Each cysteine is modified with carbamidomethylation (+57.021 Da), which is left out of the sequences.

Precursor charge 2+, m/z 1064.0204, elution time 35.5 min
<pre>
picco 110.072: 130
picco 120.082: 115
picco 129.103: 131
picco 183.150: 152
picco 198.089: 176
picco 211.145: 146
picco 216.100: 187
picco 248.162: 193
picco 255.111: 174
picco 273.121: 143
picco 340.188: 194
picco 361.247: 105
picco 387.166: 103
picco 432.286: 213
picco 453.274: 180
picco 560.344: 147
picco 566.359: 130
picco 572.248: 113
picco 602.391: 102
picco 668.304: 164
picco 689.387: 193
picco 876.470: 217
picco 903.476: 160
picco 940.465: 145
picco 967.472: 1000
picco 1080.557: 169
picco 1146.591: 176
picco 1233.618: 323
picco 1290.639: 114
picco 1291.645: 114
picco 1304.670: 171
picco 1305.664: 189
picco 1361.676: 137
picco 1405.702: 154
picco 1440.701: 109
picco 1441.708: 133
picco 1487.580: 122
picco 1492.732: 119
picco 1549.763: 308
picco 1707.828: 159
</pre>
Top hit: no reliable match
Observed mass: 2126.026 Da

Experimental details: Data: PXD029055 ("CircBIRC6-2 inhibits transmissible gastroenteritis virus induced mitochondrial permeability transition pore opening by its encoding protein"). Taxon: Sus scrofa domesticus. The sample: strain: IPEC-J2; material: cells; genotype: overexpression of Flag-BIRC6-236aa; treatment: TGEV infection; dose: 1 MOI; time: 12 h after infection. The proteins were cleaved with trypsin. Instrument and fragmentation method: Orbitrap Fusion Lumos, HCD.